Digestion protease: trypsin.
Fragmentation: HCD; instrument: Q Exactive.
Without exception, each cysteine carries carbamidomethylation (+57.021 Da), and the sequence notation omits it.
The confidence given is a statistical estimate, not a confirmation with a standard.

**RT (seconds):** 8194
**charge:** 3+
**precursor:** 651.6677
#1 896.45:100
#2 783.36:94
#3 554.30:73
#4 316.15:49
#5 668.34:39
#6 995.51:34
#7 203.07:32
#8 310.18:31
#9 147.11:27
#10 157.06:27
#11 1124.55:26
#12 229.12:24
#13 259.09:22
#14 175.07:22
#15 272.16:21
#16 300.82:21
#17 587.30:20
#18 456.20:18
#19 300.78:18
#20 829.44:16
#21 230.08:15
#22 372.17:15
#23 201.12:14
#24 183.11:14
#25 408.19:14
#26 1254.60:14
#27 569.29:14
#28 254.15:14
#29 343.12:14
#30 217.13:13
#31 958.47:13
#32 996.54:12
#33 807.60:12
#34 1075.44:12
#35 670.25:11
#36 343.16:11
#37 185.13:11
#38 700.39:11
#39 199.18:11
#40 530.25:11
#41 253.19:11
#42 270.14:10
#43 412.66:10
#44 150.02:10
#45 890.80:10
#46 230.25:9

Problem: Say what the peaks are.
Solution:
147.11: y1 +K
310.18: y2 +Y
554.30: y4 +PF
668.34: y5 +N
783.36: y6 +D
896.45: y7 +I
995.51: y8 +V
1124.55: y9 +E
203.07: b2 +SD
316.15: b3 +L
587.30: b6 +LSA
700.39: b7 +L
829.44: b8 +E
958.47: b9 +E
569.29: b6-H2O
175.07: a2
183.11: int. LS-H2O
185.13: int. AL
201.12: int. LS
229.12: int. DL
230.08: int. DN
254.15: int. LSA-H2O
259.09: int. EE
272.16: int. LSA
372.17: int. LEE
408.19: int. PFY

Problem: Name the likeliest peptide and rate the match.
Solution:
  SDLLSALEEVIDNPFYK - firm